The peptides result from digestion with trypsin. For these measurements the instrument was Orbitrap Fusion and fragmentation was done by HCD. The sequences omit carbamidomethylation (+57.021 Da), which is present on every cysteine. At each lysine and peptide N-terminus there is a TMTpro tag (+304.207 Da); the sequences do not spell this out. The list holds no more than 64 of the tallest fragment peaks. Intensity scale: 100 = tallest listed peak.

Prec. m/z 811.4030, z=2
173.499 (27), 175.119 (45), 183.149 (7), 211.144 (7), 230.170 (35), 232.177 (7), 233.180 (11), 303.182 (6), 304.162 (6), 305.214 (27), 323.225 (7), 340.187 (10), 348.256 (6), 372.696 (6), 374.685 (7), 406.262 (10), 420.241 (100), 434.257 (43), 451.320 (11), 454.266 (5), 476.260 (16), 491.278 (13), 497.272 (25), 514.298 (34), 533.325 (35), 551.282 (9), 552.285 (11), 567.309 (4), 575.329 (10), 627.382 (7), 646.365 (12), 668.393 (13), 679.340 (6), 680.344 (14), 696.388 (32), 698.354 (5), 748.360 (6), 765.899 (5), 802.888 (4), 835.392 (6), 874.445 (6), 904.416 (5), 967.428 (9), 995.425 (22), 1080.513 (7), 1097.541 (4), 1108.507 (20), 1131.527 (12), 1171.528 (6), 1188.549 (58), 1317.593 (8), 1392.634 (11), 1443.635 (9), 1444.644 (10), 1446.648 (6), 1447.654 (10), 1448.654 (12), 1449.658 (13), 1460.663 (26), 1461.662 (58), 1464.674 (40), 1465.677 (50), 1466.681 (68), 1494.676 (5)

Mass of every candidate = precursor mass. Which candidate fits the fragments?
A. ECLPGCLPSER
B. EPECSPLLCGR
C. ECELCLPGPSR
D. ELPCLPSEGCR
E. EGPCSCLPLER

Choose E, EGPCSCLPLER.

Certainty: 0.99
Ions assigned: 1188.549 y10, 175.119 y1, 434.257 b1, 514.298 y4, 305.214 intact tag, 497.272 y4-NH3, 995.425 b6, 1108.507 b7, 491.278 b2, 1131.527 y9, 406.262 a1, 340.187 internal-PLE, 967.428 a6, 627.382 y5, 1080.513 a7, 874.445 y7, 835.392 b5, 304.162 y2, 1171.528 y10-NH3, 748.360 b4, 802.888 p-NH3++